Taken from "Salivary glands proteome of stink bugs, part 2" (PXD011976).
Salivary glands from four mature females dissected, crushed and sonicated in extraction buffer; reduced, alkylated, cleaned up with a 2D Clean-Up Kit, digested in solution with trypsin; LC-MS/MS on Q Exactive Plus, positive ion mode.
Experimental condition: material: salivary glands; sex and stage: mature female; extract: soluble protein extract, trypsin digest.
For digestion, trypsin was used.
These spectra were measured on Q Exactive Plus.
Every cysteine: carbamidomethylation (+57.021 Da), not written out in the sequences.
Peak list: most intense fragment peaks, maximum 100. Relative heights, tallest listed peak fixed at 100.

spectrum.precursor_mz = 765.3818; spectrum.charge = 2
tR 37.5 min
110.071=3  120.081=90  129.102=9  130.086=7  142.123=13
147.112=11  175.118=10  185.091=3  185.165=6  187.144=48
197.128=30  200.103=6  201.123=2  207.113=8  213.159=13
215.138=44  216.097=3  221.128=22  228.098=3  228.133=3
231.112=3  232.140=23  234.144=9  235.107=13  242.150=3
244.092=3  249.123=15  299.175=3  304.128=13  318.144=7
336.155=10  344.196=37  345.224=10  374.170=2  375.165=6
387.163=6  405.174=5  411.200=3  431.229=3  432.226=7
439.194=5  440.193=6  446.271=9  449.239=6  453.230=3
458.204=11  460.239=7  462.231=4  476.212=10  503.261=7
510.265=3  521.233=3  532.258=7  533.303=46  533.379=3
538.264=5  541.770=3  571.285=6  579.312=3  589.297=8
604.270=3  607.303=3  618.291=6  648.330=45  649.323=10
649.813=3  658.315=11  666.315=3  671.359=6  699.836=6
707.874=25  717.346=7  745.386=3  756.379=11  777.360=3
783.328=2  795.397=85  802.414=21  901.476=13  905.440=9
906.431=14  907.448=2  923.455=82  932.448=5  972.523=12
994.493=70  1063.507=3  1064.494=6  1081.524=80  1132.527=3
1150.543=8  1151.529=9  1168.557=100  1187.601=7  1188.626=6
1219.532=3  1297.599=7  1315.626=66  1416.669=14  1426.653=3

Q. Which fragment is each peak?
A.
- 175.118: y1 +R
- 232.140: y2 +G
- 345.224: y3 +L
- 446.271: y4 +T
- 533.303: y5 +S
- 648.330: y6 +D
- 795.397: y7 +F
- 923.455: y8 +Q
- 462.231: y8++
- 994.493: y9 +A
- 1081.524: y10 +S
- 1168.557: y11 +S
- 1315.626: y12 +F
- 658.315: y12++
- 1416.669: y13 +T
- 215.138: b2 +IT
- 449.239: b4 +FS
- 607.303: b6 +SA
- 905.440: y8-H2O
- 906.431: y8-NH3
- 453.230: y8-H2O++
- 1063.507: y10-H2O
- 1064.494: y10-NH3
- 532.258: y10-H2O++
- 1150.543: y11-H2O
- 1151.529: y11-NH3
- 699.836: y13-H2O++
- 197.128: b2-H2O
- 344.196: b3-H2O
- 431.229: b4-H2O
- 589.297: b6-H2O
- 187.144: a2
- 579.312: a6
- 756.379: precursor-H2O++
- 200.103: internal AQ
- 207.113: internal FS-CO
- 221.128: internal TF-CO
- 231.112: internal TF-H2O
- 235.107: internal FS
- 249.123: internal TF
- 318.144: internal TFS-H2O
- 336.155: internal TFS
- 120.081: immonium F

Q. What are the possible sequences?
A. ITFSSAQFDSTLGR
Estimated confidence: very strong
Other possibilities: none close

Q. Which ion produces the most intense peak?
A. The signal at m/z 1168.557 corresponds to y11, namely the last 11 residues (SSAQFDSTLGR), charge 1+.

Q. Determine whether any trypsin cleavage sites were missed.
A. Count: 0.

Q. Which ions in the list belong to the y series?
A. y1, y2, y3, y4, y5, y6, y7, y8, y9, y10, y11, y12 and y13.

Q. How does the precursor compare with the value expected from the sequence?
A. Using the theoretical m/z of 765.3834, one obtains an error of -2.0 ppm.